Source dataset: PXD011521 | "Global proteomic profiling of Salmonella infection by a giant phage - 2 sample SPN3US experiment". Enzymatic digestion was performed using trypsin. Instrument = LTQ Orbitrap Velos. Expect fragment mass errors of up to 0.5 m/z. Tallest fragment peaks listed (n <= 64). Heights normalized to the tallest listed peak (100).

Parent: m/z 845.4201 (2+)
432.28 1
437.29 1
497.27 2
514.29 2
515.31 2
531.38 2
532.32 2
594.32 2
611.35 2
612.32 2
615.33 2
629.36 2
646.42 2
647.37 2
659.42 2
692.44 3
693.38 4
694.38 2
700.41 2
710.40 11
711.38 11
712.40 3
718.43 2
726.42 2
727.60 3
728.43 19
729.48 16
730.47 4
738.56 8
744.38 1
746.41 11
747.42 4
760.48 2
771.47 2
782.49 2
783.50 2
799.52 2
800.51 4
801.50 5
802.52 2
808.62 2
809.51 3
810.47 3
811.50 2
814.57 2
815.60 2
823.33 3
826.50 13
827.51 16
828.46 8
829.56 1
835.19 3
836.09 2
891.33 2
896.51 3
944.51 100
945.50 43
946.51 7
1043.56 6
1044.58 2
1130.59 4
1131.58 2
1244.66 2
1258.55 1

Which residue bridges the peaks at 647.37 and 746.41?
The residue mass of valine (V) is 99.07, which matches the gap of 99.04.

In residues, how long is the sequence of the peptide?
Peptide length = 17 residues.

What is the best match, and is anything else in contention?
TISGSNSVPSTQVADAR - firm

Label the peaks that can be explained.
| m/z | ion |
|---|---|
| 531.38 | y5 |
| 944.51 | y9 |
| 1043.56 | y10 |
| 1130.59 | y11 |
| 738.56 | y15^2+ |
| 647.37 | b7 |
| 746.41 | b8 |
| 514.29 | y5-17 |
| 629.36 | b7-18 |
| 728.43 | b8-18 |
| 826.50 | b9-17 |
| 747.42 | b8 isotope |
| 945.50 | y9 isotope |
| 1044.58 | y10 isotope |

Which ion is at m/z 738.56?
m/z 738.56: y15^2+, the last 15 residues (SGSNSVPSTQVADAR), charge 2+.

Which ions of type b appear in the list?
b7 and b8.

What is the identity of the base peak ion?
The signal at m/z 944.51 corresponds to y9, namely the last 9 residues (PSTQVADAR), charge 1+.

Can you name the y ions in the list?
y5, y9, y10, y11 and y15.